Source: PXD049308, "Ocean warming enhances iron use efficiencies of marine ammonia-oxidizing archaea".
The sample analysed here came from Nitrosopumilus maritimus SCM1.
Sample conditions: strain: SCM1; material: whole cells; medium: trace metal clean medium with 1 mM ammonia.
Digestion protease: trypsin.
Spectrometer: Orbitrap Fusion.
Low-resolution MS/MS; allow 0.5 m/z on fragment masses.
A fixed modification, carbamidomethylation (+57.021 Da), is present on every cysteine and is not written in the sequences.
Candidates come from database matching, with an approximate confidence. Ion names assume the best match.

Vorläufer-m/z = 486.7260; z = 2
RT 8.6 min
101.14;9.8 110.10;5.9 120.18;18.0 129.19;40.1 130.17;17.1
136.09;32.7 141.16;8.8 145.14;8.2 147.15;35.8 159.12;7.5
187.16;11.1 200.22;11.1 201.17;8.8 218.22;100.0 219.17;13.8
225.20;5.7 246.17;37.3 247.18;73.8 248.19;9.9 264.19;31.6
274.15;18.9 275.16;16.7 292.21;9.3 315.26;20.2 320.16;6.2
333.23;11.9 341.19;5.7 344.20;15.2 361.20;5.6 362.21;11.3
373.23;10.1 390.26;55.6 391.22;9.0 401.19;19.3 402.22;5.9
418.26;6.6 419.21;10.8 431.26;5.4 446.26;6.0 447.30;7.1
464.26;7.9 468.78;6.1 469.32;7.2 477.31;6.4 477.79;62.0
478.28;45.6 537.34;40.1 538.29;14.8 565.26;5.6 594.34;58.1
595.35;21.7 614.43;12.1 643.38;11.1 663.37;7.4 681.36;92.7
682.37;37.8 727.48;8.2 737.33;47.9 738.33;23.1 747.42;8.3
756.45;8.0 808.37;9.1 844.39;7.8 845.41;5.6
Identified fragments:
  147.15 y1 +K
  218.22 y2 +A
  333.23 y3 +D
  390.26 y4 +G
  537.34 y5 +F
  594.34 y6 +G
  681.36 y7 +S
  341.19 y7^2
  844.39 y8 +Y
  292.21 b2 +QY
  129.19 y1-18
  200.22 y2-18
  315.26 y3-18
  373.23 y4-17
  663.37 y7-18
  274.15 b2-18
  361.20 b3-18
  362.21 b3-17
  418.26 b4-18
  419.21 b4-17
  565.26 b5-18
  737.33 b7-18
  808.37 b8-18
  101.14 a1
  264.19 a2
  477.79 precursor-18^2
  120.18 F immonium
  136.09 Y immonium
  391.22 y4+i
  538.29 y5+i
  595.35 y6+i
  682.37 y7+i
Sequence: QYSGFGDAK (confident)
Modifications: none; Calculated monoisotopic mass: 971.4349 Da; Mass error: +2.7 ppm; Explained intensity: 66%; Bond coverage: 8 of 8; From protein: Methylmalonyl-CoA mutase, large subunit (Nmar_0954, A9A2D9); Residues: 62-70; Order not fixed by the main ion series: none